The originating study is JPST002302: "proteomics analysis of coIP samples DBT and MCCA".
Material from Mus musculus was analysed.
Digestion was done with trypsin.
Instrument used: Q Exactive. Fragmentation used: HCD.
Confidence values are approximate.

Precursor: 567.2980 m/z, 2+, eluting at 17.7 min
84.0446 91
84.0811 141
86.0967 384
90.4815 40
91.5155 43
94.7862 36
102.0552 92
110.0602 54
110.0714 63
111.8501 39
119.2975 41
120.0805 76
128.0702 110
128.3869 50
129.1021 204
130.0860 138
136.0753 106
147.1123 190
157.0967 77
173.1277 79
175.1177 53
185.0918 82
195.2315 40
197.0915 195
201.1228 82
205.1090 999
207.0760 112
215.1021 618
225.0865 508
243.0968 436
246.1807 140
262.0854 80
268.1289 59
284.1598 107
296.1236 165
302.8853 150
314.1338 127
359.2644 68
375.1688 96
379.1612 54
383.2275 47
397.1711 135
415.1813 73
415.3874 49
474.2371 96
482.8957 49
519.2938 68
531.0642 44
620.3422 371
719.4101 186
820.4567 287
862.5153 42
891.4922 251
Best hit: [+26.0157]-ESATVTC[+57.0215]LVK (85%); another sequence or form (15%)
Calculated monoisotopic mass: 1132.5798 Da
Precursor mass error: +1.4 ppm
Matched intensity: 66%
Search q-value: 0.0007
Source protein: Immunoglobulin heavy constant mu (Ighm, P01872)
Precursor neutral mass: 1132.581 Da
Annotated peaks: E-H2O immonium at 84.0446 | K-NH3 immonium at 84.0811 | L/I immonium at 86.0967 | E immonium at 102.0552 | a1 at 128.0702 | y1-H2O at 129.1021 | y1-NH3 at 130.0860 | y1 at 147.1123 | internal TV-CO at 173.1277 | internal TV at 201.1228 | a2 at 215.1021 | b2-H2O at 225.0865 | b2 at 243.0968 | y2 at 246.1807 | internal TC[+57.0215] at 262.0854 | b3-H2O at 296.1236 | b3 at 314.1338 | y3 at 359.2644 | internal TC[+57.0215]L at 375.1688 | b4-H2O at 397.1711 | b4 at 415.1813 | internal VTC[+57.0215]L at 474.2371 | y4 at 519.2938 | y5 at 620.3422 | y6 at 719.4101 | y7 at 820.4567 | y8 at 891.4922